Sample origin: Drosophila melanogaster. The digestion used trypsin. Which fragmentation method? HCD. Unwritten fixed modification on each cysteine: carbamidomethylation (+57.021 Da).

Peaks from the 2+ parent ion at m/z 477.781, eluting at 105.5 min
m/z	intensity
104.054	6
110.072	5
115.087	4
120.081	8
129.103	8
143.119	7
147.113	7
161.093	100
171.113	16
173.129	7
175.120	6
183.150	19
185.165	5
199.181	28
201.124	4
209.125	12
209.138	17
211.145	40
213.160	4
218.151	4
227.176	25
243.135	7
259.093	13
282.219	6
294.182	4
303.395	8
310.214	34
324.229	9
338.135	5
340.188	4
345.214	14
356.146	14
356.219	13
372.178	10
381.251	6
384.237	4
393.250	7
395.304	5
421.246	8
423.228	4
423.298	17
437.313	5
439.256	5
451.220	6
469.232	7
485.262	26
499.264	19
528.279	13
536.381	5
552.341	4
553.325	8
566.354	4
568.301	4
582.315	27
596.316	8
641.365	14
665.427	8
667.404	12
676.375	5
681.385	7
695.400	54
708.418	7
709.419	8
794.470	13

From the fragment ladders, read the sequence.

The precursor appears at m/z 477.781 with charge 2+; its neutral mass is 953.547 Da.

b series, read from the N-terminus, beginning at a proton (1.007):
b2 227.176: +226.169 = possibly L/I + L/I
b3 356.219: +129.043 = E
b4 485.262: +129.043 = E
b5 582.315: +97.053 = P
b6 695.400: +113.085 = L/I
b7 794.470: +99.070 = V
From the last b ion to the whole peptide (MH+ - H2O): 142.07 = possibly A + A

That gives <226.169>EEPLV<142.07>; these steps do not settle the rest. I and L are not distinguished.

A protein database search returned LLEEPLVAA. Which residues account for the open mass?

226.169 = LL (calculated 226.168)
142.07 = AA (calculated 142.074)
Its calculated mass is 953.543 Da, and the precursor gives 953.547.

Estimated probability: 0.98
Peak identities: 161.093 = y2, 199.181 = a2, 227.176 = b2, 310.214 = internal PLV, 338.135 = internal EEP-H2O, 340.188 = internal EPL, 356.146 = internal EEP, 356.219 = b3, 372.178 = internal LEE, 381.251 = internal PLVA, 439.256 = internal EPLV, 469.232 = internal LEEP, 485.262 = b4, 582.315 = b5, 667.404 = a6, 695.400 = b6, 794.470 = b7